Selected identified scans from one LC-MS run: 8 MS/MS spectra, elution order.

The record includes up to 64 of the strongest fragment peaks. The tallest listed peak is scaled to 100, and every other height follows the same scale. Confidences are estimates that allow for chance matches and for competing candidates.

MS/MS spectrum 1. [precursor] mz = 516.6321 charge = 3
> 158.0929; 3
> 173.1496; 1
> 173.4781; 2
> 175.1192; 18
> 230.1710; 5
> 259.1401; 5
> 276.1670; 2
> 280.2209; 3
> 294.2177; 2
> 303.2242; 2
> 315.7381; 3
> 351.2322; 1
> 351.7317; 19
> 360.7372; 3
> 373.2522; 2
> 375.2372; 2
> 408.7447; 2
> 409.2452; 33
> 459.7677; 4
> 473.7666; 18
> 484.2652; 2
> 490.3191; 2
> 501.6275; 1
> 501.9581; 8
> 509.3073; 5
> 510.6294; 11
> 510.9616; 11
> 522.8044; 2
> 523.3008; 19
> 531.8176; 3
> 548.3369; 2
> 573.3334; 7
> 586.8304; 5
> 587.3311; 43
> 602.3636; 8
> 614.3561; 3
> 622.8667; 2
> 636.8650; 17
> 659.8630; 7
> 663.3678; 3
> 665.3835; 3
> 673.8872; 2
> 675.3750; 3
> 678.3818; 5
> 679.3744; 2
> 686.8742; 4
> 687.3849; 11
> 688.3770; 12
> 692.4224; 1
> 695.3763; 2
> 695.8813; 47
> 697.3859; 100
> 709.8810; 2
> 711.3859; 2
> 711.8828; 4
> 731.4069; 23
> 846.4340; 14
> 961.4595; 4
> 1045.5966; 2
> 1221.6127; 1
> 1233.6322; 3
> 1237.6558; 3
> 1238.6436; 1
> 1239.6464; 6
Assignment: [TMT6plex]-K[TMT6plex]DDEVQVTR
Probability correct: 99%
Modifications: a TMT 6/10/11-plex tag on the N-terminus and a TMT 6/10/11-plex tag on K1; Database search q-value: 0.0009; Neutral mass: 1546.874 Da; Order not shown by the fragments: none
Fragment annotation: y(1) at 175.1192 | y(2) at 276.1670 | y(3) at 375.2372 | y(5) at 602.3636 | y(6) at 731.4069 | y(7) at 846.4340 | y(8) at 961.4595 | b(1)++ at 294.2177 | b(2)++ at 351.7317 | b(3)++ at 409.2452 | b(4)++ at 473.7666 | b(5) at 1045.5966 | b(5)++ at 523.3008 | b(6)++ at 587.3311 | b(7)++ at 636.8650 | b(8)++ at 687.3849 | y(1)-NH3 at 158.0929 | y(2)-NH3 at 259.1401 | b(8)-H2O++ at 678.3818 | parent-H2O+++ at 510.6294 | parent-NH3+++ at 510.9616 | cleaved tag at 230.1710

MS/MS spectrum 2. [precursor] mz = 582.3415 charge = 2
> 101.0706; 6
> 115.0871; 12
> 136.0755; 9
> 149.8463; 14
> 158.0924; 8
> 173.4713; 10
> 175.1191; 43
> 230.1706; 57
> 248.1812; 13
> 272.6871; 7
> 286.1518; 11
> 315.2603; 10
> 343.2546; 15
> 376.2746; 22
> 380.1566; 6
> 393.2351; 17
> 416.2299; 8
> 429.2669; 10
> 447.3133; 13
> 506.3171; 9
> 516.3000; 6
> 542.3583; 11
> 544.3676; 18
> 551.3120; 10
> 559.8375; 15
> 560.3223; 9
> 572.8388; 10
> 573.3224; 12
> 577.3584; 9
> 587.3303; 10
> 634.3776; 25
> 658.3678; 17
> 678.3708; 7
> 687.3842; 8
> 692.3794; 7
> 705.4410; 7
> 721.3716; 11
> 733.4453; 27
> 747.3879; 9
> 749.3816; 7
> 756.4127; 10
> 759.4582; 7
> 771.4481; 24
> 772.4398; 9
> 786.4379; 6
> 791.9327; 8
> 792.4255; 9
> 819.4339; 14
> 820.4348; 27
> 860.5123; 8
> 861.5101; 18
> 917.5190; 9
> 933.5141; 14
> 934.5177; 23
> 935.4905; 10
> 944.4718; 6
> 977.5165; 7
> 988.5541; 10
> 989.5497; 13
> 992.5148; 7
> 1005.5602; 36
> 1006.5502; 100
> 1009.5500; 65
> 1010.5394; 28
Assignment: [TMT6plex]-YIAGVQQR
Probability correct: 99%
Modifications: a TMT 6/10/11-plex tag on the N-terminus; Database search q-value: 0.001; Neutral mass: 1162.668 Da; Order not shown by the fragments: none
Fragment annotation: y(1) at 175.1191 | y(5) at 587.3303 | y(6) at 658.3678 | y(7) at 771.4481 | b(1) at 393.2351 | b(2) at 506.3171 | b(3) at 577.3584 | b(4) at 634.3776 | b(5) at 733.4453 | b(6) at 861.5101 | b(7) at 989.5497 | y(1)-NH3 at 158.0924 | y(2)-NH3 at 286.1518 | Imm-Q at 101.0706 | Imm-Y at 136.0755 | cleaved tag at 230.1706

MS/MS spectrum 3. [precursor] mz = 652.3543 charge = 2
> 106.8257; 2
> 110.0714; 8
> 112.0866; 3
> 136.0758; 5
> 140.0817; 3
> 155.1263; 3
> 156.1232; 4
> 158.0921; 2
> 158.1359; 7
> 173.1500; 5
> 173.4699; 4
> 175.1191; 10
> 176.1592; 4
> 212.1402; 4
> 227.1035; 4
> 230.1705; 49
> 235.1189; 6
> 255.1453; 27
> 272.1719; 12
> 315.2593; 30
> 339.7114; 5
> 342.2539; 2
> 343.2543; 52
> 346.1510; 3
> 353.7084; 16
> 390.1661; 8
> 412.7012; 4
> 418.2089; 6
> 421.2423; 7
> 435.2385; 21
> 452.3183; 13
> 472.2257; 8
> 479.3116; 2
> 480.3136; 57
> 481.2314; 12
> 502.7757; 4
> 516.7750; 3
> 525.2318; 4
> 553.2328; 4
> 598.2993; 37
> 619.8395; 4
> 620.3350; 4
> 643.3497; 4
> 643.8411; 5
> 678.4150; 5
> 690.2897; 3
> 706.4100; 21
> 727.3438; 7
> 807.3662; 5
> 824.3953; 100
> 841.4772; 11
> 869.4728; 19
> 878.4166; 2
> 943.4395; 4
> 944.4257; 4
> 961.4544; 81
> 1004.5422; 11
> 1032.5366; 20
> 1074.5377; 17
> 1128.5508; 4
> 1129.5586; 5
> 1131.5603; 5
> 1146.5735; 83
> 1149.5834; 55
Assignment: [TMT6plex]-IHPEYYPR
Probability correct: 99%
Modifications: a TMT 6/10/11-plex tag on the N-terminus; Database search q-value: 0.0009; Neutral mass: 1302.694 Da; Order not shown by the fragments: none
Fragment annotation: y(1) at 175.1191 | y(2) at 272.1719 | y(3) at 435.2385 | y(4) at 598.2993 | y(5) at 727.3438 | y(6) at 824.3953 | y(6)++ at 412.7012 | y(7) at 961.4544 | y(7)++ at 481.2314 | b(1) at 343.2543 | b(2) at 480.3136 | b(4) at 706.4100 | b(4)++ at 353.7084 | b(5) at 869.4728 | b(6) at 1032.5366 | b(6)++ at 516.7750 | y(1)-NH3 at 158.0921 | y(2)-NH3 at 255.1453 | y(3)-NH3 at 418.2089 | y(6)-NH3 at 807.3662 | y(7)-H2O at 943.4395 | y(7)-NH3 at 944.4257 | y(7)-H2O++ at 472.2257 | a(1) at 315.2593 | a(2) at 452.3183 | a(4) at 678.4150 | a(5) at 841.4772 | a(6) at 1004.5422 | parent-H2O++ at 643.3497 | parent-NH3++ at 643.8411 | int. PE at 227.1035 | int. HP at 235.1189 | int. PEY at 390.1661 | int. PEYY at 553.2328 | Imm-H at 110.0714 | Imm-R-NH3 at 112.0866 | Imm-Y at 136.0758 | cleaved tag at 230.1705

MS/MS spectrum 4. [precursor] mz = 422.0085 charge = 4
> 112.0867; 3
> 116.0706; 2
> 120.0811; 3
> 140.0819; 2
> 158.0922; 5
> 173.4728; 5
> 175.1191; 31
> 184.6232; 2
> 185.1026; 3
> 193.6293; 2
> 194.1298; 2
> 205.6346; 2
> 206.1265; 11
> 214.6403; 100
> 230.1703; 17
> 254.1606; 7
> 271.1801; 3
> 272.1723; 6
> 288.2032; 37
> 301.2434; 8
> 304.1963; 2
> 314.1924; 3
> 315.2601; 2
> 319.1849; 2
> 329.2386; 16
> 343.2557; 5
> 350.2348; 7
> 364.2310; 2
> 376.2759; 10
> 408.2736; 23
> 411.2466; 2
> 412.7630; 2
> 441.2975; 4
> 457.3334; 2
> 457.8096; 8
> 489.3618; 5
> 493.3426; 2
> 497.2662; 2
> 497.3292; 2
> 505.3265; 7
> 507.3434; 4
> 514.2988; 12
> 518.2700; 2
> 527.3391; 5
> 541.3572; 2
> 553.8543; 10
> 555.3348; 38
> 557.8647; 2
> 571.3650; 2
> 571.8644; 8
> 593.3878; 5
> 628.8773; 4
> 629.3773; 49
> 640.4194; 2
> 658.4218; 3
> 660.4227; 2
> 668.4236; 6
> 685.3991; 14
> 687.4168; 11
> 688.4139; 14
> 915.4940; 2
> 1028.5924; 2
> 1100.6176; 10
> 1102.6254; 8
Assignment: [TMT6plex]-IK[TMT6plex]DVVEDPRR
Probability correct: 99%
Modifications: a TMT 6/10/11-plex tag on the N-terminus and a TMT 6/10/11-plex tag on K2; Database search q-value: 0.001; Neutral mass: 1684.005 Da; Order not shown by the fragments: K2-D3, P8-R9
Fragment annotation: y(1) at 175.1191 | y(3)++ at 214.6403 | b(1) at 343.2557 | b(3)++ at 408.2736 | b(4)++ at 457.8096 | b(5)++ at 507.3434 | b(6)++ at 571.8644 | b(7)++ at 629.3773 | y(1)-NH3 at 158.0922 | y(2)-NH3 at 314.1924 | y(3)-NH3 at 411.2466 | y(3)-NH3++ at 206.1265 | a(1) at 315.2601 | int. PR at 254.1606 | Imm-R-NH3 at 112.0867 | cleaved tag at 230.1703

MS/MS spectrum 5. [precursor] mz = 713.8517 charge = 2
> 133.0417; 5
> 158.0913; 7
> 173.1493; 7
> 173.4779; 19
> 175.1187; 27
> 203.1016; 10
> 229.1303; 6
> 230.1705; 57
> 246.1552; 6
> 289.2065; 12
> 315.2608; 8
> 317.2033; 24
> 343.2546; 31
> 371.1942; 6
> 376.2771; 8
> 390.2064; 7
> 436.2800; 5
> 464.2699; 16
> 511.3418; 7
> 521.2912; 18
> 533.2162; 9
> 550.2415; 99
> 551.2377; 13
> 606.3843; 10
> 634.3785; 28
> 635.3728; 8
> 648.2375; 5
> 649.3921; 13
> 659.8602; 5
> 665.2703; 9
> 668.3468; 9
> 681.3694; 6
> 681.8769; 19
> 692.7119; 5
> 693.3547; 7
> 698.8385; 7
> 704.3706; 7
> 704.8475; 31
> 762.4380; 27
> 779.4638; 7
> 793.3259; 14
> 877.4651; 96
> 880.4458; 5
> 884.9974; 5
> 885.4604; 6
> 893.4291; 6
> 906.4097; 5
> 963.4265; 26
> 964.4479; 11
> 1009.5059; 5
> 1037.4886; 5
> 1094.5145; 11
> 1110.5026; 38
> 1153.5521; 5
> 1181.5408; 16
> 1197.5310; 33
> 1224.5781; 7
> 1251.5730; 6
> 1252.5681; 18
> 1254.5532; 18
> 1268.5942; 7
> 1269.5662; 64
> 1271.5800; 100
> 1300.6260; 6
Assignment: [TMT6plex]-SFGLQDC[Carbamidomethyl]GSAR
Probability correct: 99%
Modifications: a TMT 6/10/11-plex tag on the N-terminus and carbamidomethylation on C7; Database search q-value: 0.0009; Neutral mass: 1425.689 Da; Order not shown by the fragments: none
Fragment annotation: y(1) at 175.1187 | y(2) at 246.1552 | y(4) at 390.2064 | y(5) at 550.2415 | y(6) at 665.2703 | y(7) at 793.3259 | y(8) at 906.4097 | y(9) at 963.4265 | y(10) at 1110.5026 | b(1) at 317.2033 | b(2) at 464.2699 | b(3) at 521.2912 | b(4) at 634.3785 | b(5) at 762.4380 | b(6) at 877.4651 | b(7) at 1037.4886 | b(8) at 1094.5145 | b(9) at 1181.5408 | b(10) at 1252.5681 | y(1)-NH3 at 158.0913 | y(2)-NH3 at 229.1303 | y(5)-NH3 at 533.2162 | y(6)-NH3 at 648.2375 | a(1) at 289.2065 | a(2) at 436.2800 | a(4) at 606.3843 | a(9) at 1153.5521 | parent-H2O++ at 704.8475 | Imm-C(cam) at 133.0417 | cleaved tag at 230.1705

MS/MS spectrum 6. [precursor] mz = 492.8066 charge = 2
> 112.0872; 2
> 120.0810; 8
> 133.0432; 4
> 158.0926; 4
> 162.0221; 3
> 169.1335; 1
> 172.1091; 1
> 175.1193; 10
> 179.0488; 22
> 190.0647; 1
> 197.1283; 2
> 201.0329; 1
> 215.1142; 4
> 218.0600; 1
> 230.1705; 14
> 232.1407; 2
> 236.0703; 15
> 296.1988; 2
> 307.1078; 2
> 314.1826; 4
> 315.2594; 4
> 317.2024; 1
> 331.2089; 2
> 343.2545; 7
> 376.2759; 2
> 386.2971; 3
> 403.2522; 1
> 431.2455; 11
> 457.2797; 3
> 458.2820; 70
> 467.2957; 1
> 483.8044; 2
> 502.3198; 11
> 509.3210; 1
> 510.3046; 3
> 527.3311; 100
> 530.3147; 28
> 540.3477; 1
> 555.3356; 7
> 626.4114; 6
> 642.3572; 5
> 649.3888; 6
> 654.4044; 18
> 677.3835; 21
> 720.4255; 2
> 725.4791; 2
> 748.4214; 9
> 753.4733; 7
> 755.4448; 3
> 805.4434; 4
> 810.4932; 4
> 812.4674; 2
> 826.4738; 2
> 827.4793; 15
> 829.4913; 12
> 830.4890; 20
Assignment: [TMT6plex]-LDPVVGR
Probability correct: 85%
Other contenders: [TMT6plex]-IDPVVGR (confidence 10%)
Leucine and isoleucine cannot be told apart here.
Modifications: a TMT 6/10/11-plex tag on the N-terminus; Neutral mass: 983.599 Da; Order not shown by the fragments: none
Fragment annotation (first sequence): y(1) at 175.1193 | y(2) at 232.1407 | y(3) at 331.2089 | y(5) at 527.3311 | y(6) at 642.3572 | b(1) at 343.2545 | b(2) at 458.2820 | b(3) at 555.3356 | b(4) at 654.4044 | b(5) at 753.4733 | b(6) at 810.4932 | y(1)-NH3 at 158.0926 | y(2)-NH3 at 215.1142 | y(3)-NH3 at 314.1826 | y(5)-NH3 at 510.3046 | a(1) at 315.2594 | a(4) at 626.4114 | a(5) at 725.4791 | parent-H2O++ at 483.8044 | int. PV-CO at 169.1335 | int. PV at 197.1283 | int. PVV at 296.1988 | Imm-R-NH3 at 112.0872 | cleaved tag at 230.1705

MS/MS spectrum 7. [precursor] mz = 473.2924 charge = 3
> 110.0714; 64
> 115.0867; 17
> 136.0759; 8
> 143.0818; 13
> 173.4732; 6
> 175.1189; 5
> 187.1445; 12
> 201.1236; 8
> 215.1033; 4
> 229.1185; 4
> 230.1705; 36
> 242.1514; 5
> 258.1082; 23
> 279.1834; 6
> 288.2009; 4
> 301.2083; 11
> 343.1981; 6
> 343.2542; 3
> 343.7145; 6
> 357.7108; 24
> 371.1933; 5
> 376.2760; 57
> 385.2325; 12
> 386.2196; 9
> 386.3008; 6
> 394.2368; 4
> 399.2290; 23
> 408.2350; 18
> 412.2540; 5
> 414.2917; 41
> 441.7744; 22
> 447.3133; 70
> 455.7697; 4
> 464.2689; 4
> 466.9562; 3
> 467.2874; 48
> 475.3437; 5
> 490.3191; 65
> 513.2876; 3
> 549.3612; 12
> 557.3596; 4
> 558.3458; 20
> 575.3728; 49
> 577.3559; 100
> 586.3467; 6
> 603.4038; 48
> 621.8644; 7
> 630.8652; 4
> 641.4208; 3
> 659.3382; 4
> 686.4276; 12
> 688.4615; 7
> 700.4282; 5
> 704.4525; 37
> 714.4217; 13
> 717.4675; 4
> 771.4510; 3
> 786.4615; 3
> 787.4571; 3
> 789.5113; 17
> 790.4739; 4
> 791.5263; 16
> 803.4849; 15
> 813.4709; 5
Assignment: [TMT6plex]-AIYHTLNK[TMT6plex]
Probability correct: 99%
Modifications: a TMT 6/10/11-plex tag on the N-terminus and a TMT 6/10/11-plex tag on K8; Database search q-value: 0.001; Neutral mass: 1416.855 Da; Order not shown by the fragments: none
Fragment annotation: y(1) at 376.2760 | y(2) at 490.3191 | y(3) at 603.4038 | y(4) at 704.4525 | b(1) at 301.2083 | b(2) at 414.2917 | b(3) at 577.3559 | b(4) at 714.4217 | b(4)++ at 357.7108 | b(5)++ at 408.2350 | y(5)-H2O++ at 412.2540 | b(5)-H2O++ at 399.2290 | b(6)-H2O++ at 455.7697 | b(7)-NH3++ at 513.2876 | a(2) at 386.3008 | a(3) at 549.3612 | parent-H2O+++ at 467.2874 | Imm-H at 110.0714 | Imm-Y at 136.0759 | cleaved tag at 230.1705

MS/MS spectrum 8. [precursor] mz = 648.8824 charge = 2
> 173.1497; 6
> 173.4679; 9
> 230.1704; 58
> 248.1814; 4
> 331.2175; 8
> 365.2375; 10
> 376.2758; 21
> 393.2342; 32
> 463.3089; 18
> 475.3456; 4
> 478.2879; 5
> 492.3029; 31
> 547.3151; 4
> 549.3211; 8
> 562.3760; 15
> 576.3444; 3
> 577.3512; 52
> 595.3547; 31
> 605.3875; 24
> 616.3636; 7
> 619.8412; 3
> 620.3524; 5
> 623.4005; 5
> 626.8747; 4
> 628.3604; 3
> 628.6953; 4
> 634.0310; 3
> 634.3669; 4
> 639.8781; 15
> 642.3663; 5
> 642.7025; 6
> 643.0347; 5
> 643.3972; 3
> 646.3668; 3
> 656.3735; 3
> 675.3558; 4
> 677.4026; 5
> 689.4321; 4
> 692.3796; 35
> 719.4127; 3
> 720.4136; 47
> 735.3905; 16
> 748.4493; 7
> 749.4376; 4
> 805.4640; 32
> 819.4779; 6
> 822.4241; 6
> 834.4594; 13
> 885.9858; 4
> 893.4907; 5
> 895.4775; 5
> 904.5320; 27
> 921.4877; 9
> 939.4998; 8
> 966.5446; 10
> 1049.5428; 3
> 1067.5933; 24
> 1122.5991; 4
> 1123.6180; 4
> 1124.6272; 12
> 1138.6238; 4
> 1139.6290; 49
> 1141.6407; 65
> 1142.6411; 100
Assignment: [TMT6plex]-TFAADSVK[TMT6plex]
Probability correct: 90%
Modifications: a TMT 6/10/11-plex tag on the N-terminus and a TMT 6/10/11-plex tag on K8; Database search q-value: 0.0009; Neutral mass: 1295.750 Da; Order not shown by the fragments: none
Fragment annotation: y(1) at 376.2758 | y(2) at 475.3456 | y(3) at 562.3760 | y(4) at 677.4026 | y(5) at 748.4493 | y(6) at 819.4779 | y(7) at 966.5446 | b(1) at 331.2175 | b(2) at 478.2879 | b(3) at 549.3211 | b(4) at 620.3524 | b(5) at 735.3905 | b(6) at 822.4241 | b(7) at 921.4877 | a(7) at 893.4907 | parent-H2O++ at 639.8781 | cleaved tag at 230.1704

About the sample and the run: The sample comes from Chlamydomonas reinhardtii. Recorded for this sample: material: extracellular vesicles from culture medium. Proteins were cut into peptides with trypsin. Instrument: Orbitrap Fusion, HCD.